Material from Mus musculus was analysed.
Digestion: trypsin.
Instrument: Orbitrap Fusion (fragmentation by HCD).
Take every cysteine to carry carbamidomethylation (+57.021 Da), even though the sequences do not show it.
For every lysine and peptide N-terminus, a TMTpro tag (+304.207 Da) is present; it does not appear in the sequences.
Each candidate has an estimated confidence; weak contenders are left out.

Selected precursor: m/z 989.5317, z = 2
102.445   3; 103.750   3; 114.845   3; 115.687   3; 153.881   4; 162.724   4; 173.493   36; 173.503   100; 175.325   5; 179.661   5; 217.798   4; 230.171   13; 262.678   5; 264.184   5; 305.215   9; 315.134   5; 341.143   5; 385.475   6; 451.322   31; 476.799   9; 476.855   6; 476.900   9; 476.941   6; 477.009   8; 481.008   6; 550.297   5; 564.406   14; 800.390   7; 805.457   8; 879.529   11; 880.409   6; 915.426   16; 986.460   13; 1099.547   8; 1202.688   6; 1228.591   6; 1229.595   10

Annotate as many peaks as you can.
305.215: tag ion | 451.322: y1 | 550.297: b2 | 564.406: y2 | 800.390: b4 | 879.529: y4 | 915.426: b5 | 986.460: b6 | 1099.547: b7 | 1228.591: b8

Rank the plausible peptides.
MNYSDAIEWLK
How sure: confident

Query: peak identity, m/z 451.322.
The peak at m/z 451.322 is y1: the last residue (K), charge 1+.

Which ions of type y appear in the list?
y1, y2 and y4.